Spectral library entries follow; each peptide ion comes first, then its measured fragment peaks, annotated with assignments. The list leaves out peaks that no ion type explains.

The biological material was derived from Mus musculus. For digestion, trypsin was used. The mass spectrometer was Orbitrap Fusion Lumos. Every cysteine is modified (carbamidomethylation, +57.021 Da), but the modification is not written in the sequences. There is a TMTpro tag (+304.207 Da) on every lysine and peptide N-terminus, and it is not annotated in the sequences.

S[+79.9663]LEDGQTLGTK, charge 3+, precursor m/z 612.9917
173.06	44	int. DG
186.09	57	int. GQ
296.19	130	y3-H2O++
305.21	170	tag ion
451.32	514	y1+
487.32	381	b2-H3PO4+
534.36	50	y2-H2O+
552.37	243	y2+
591.38	288	y3-H2O+
609.39	999	y3+
616.36	311	b3-H3PO4+
704.46	67	y4-H2O+
714.34	204	b3+
722.47	180	y4+
731.39	348	b4-H3PO4+
788.41	210	b5-H3PO4+
805.51	44	y5-H2O+
823.52	61	y5+
829.37	141	b4+
886.39	74	b5+
916.47	153	b6-H3PO4+
1014.44	67	b6+
1017.52	57	b7-H3PO4+
1097.48	127	b7-H2O+
Chance of being right: 99%

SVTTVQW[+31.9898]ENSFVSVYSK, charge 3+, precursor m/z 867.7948
120.08	229	immonium F
136.08	124	immonium Y
202.08	87	int. NS
235.11	54	int. SF
305.21	183	tag ion
330.11	77	int. W[+31.9898]E-H2O
347.13	80	int. QW[+31.9898]
348.12	92	int. W[+31.9898]E
392.25	124	b1+
451.32	999	y1+
476.18	99	int. QW[+31.9898]E
491.31	164	b2+
538.35	725	y2+
574.35	47	b3-H2O+
592.36	262	b3+
675.40	253	b4-H2O+
693.41	718	b4+
701.41	930	y3+
764.48	93	a5+
774.47	466	b5-H2O+
792.48	882	b5+
800.48	211	y4+
887.51	564	y5+
892.54	71	a6+
920.53	655	b6+
986.58	164	y6+
1138.60	314	b7+
1267.65	234	b8+
1450.71	274	b10-H2O+
1468.72	250	b10+
Chance of being right: 90%

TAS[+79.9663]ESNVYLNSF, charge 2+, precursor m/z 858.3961
120.08	419	immonium F
136.08	710	immonium Y
166.09	128	y1+
174.09	173	int. SN-CO
200.14	156	int. LN-CO
202.08	336	int. SN
228.13	189	int. LN
235.11	143	y2-H2O+
249.16	268	int. YL-CO
253.12	208	y2+
277.15	173	int. YL
305.21	296	tag ion
349.15	168	y3-H2O+
350.13	177	y3-NH3+
406.26	246	b1+
477.30	198	b2+
546.32	216	b3-H3PO4+
675.36	429	b4-H3PO4+
762.39	173	b5-H3PO4+
773.33	84	b4+
876.44	999	b6-H3PO4+
956.40	156	b6-H2O+
974.41	366	b6+
975.51	708	b7-H3PO4+
1045.49	97	a7+
1073.48	239	b7+
1138.57	242	b8-H3PO4+
Chance of being right: 99%